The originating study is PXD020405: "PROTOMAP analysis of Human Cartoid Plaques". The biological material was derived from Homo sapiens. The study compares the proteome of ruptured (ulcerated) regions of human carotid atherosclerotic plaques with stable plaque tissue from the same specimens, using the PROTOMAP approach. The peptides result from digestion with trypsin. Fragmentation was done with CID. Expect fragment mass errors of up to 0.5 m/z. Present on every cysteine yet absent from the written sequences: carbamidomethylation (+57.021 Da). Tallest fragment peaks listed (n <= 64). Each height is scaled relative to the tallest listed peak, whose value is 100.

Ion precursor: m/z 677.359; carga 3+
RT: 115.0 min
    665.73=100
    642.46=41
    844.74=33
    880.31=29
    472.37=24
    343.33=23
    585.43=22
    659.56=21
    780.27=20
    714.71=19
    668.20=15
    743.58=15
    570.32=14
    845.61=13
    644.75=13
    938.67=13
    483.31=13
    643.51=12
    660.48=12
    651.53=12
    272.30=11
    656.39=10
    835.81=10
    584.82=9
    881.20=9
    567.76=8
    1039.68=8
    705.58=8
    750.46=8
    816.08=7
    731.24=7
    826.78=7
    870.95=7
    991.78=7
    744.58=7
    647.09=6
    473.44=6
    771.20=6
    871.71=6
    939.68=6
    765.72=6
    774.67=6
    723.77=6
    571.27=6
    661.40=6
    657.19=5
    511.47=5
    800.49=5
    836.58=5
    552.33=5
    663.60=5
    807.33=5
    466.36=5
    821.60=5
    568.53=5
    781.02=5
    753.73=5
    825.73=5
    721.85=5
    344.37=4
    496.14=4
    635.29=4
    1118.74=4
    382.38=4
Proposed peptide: GPNLTSPASITFTTGLEAPR
Estimated probability: 99%
Other possibilities: nothing close
Modified residues: none | Molecular formula: C89H144N24O30 | Calculated monoisotopic mass: 2029.0480 Da | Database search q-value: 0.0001 | Organism: Homo sapiens | Neutral mass: 2029.055 Da
Annotation:
642.46,y6
844.74,b17++
880.31,b18++
472.37,y4
343.33,y3
585.43,y5
780.27,b16++
714.71,b15-H2O++
743.58,y7
570.32,b6
644.75,b13++
938.67,b10 or y18++
483.31,b5
643.51,y6 iso1
272.30,y2
835.81,b17-H2O++
584.82,b12-H2O++
1039.68,b11
816.08,y16-H2O++
731.24,y14++
744.58,y7 iso1
647.09,y12++
473.44,y4 iso1
774.67,y15++
571.27,b6 iso1
511.47,b11-H2O++
552.33,b6-H2O
466.36,b5-NH3
382.38,b4